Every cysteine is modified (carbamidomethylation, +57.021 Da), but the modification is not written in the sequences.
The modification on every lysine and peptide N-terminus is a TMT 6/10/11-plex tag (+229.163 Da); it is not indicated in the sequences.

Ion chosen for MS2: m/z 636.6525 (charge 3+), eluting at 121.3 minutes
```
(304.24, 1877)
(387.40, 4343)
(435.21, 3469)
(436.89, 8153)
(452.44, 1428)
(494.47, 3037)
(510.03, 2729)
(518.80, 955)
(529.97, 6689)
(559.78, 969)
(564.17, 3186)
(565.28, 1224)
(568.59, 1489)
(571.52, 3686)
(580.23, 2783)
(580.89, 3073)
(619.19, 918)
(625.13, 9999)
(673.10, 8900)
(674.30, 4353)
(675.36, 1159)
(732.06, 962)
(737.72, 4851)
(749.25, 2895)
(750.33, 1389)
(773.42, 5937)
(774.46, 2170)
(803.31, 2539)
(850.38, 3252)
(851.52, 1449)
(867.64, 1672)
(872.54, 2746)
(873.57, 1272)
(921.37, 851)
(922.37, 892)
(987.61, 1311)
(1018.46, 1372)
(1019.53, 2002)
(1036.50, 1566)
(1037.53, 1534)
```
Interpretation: ALMEVVDATNAEMER
Match confidence: 99%
Modified residues: only the fixed ones; Elemental formula: C76[13C]4H135N20[15N]O28S2; Calculated monoisotopic mass: 1906.9331 Da; Precursor error: +1.3 ppm; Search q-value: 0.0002; Protein's organism: Paratrimastix pyriformis
Ions assigned:
```
(304.24, 1877) [y2]
(387.40, 4343) [n/a]
(435.21, 3469) [y3]
(436.89, 8153) [n/a]
(452.44, 1428) [y8-H2O++]
(494.47, 3037) [b7++]
(510.03, 2729) [n/a]
(518.80, 955) [y9++]
(529.97, 6689) [b8++]
(559.78, 969) [n/a]
(564.17, 3186) [y4]
(565.28, 1224) [y4 M+1]
(568.59, 1489) [y10++]
(571.52, 3686) [b9-H2O++]
(580.23, 2783) [b9++]
(580.89, 3073) [n/a]
(619.19, 918) [n/a]
(625.13, 9999) [n/a]
(673.10, 8900) [b11++]
(674.30, 4353) [n/a]
(675.36, 1159) [n/a]
(732.06, 962) [n/a]
(737.72, 4851) [b12++]
(749.25, 2895) [y6]
(750.33, 1389) [y6 M+1]
(773.42, 5937) [b5]
(774.46, 2170) [b5 M+1]
(803.31, 2539) [b13++]
(850.38, 3252) [y7]
(851.52, 1449) [y7 M+1]
(867.64, 1672) [b14++]
(872.54, 2746) [b6]
(873.57, 1272) [b6 M+1]
(921.37, 851) [y8]
(922.37, 892) [n/a]
(987.61, 1311) [b7]
(1018.46, 1372) [n/a]
(1019.53, 2002) [n/a]
(1036.50, 1566) [y9]
(1037.53, 1534) [n/a]
```

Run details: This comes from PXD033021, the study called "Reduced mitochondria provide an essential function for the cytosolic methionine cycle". The sample was sourced from Paratrimastix pyriformis. Sample details: material: cells; tmt channels: differential centrifugation subcellular fractions (LOPIT). Protease used: trypsin. The mass spectrometer used was Orbitrap Fusion, with CID as the fragmentation method. Low-resolution MS/MS; allow 0.5 m/z on fragment masses.